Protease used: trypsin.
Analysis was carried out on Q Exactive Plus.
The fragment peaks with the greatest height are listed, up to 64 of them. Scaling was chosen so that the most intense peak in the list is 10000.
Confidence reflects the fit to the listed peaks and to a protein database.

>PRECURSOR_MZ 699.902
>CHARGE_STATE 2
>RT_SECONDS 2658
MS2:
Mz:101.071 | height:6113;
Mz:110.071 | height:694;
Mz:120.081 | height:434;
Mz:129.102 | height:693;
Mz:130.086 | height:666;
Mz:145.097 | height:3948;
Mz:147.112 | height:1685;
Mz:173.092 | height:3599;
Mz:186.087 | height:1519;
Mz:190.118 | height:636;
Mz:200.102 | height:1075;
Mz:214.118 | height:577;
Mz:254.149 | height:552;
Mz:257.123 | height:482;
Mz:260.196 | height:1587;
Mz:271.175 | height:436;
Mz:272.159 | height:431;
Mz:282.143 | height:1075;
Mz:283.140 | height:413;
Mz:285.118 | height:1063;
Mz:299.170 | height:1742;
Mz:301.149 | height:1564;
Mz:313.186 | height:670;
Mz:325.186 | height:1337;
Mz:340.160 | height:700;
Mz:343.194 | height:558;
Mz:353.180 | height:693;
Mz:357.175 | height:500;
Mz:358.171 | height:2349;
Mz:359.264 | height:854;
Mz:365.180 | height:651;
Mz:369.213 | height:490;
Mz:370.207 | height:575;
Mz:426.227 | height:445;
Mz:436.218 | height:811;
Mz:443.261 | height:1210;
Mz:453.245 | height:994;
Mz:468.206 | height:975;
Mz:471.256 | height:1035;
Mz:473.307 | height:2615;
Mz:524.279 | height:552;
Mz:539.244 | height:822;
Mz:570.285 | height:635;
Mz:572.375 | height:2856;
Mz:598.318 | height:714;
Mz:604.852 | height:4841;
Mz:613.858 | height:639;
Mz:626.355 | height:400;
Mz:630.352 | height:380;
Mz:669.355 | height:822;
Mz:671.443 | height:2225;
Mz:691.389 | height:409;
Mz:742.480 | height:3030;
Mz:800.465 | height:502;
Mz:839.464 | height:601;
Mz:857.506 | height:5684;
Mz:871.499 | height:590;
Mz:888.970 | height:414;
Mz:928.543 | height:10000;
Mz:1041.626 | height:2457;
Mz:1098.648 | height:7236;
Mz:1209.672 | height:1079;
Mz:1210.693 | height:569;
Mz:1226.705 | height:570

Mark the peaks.
101.071	imm. Q
129.102	y1-H2O+
130.086	y1-NH3+
145.097	a2+
147.112	y1+
173.092	b2+
186.087	int QG
200.102	int AQ
214.118	int VN
257.123	int AQG
260.196	y2+
283.140	b3-H2O+
299.170	int QGL
301.149	b3+
313.186	int VVN
340.160	b4-H2O+
357.175	int GLAD
358.171	b4+
359.264	y3+
370.207	int AQGL
443.261	a5+
453.245	b5-H2O+
471.256	b5+
473.307	y4+
524.279	b6-H2O+
572.375	y5+
604.852	y12-H2O++
613.858	y12++
671.443	y6+
691.389	parent-NH3++
742.480	y7+
857.506	y8+
928.543	y9+
1041.626	y10+
1098.648	y11+
1209.672	y12-NH3+
1226.705	y12+

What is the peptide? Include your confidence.
TAQGLADAVVNVIK 99%